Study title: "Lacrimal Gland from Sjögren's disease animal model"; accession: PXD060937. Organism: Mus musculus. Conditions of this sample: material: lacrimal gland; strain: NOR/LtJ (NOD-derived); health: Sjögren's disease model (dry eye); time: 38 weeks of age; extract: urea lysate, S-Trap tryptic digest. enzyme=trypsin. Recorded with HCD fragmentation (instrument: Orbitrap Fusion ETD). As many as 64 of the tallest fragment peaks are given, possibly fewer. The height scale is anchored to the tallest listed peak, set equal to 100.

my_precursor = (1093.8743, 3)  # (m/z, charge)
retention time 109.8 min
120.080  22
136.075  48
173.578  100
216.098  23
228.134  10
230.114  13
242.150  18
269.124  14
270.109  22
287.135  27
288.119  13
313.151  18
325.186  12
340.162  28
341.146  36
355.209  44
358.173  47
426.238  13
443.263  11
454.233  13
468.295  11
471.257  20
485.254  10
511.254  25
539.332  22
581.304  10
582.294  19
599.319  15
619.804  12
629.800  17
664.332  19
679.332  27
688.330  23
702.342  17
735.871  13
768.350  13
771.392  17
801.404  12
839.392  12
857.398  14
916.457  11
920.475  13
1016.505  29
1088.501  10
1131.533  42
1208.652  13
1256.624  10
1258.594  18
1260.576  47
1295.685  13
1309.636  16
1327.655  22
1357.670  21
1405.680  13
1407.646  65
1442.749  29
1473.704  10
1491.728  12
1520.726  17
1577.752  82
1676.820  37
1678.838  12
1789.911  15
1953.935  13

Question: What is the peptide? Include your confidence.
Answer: QSAAIGALQEASEAYLVGLFEDTNLC(mmts)AIHAK, confident

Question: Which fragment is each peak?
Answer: 120.080 immonium F, 136.075 immonium Y, 216.098 b2, 228.134 int NL, 230.114 int SAA, 242.150 int LQ, 269.124 b3-H2O, 270.109 b3-NH3, 287.135 b3, 288.119 int EAS, 340.162 b4-H2O, 341.146 b4-NH3, 355.209 y3, 358.173 b4, 443.263 a5, 454.233 b5-NH3, 468.295 y4, 471.257 b5, 511.254 b6-NH3, 539.332 y5, 581.304 b7-H2O, 582.294 b7-NH3, 599.319 b7, 688.330 y6, 1016.505 y9, 1131.533 y10, 1256.624 b13, 1260.576 y11, 1309.636 b14-H2O, 1327.655 b14, 1407.646 y12, 1473.704 b15-NH3, 1520.726 y13, 1577.752 y14, 1676.820 y15, 1789.911 y16